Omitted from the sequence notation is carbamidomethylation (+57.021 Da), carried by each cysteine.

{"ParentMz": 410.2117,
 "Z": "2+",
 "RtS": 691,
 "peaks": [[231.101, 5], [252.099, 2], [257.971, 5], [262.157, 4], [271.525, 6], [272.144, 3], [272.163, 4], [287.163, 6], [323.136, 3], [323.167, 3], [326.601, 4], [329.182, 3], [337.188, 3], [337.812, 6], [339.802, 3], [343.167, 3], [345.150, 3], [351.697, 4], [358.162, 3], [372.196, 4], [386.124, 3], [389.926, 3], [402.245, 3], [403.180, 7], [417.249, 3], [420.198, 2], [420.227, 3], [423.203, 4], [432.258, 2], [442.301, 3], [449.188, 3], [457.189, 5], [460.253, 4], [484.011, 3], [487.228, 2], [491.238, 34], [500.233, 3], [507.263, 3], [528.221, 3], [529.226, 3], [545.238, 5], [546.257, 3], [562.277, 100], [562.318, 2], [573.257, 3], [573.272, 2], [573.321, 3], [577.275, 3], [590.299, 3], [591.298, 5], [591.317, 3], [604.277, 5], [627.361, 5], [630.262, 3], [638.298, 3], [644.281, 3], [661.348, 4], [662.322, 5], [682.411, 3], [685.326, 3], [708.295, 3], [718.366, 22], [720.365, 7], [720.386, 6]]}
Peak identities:
420.198	y3
491.238	y4
562.277	y5
661.348	y6
718.366	y7
329.182	b4
403.180	y3-NH3
Sequences that fit:
1. TGVAAMNR	0.99
Modified residues: none; Chemical formula: C32H58N12O11S; Matched intensity: 46%; Bonds covered: 5 of 7; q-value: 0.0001; From protein: Acetolactate synthase small subunit (ilvN, Q57CB9); Measured neutral mass: 818.409 Da; Residues whose order the peaks leave open: M6-R8

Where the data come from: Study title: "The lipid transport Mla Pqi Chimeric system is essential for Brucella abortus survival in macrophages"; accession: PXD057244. The sample derives from Brucella abortus. Proteolytic enzyme: trypsin. Mass spectrometer used: timsTOF Pro.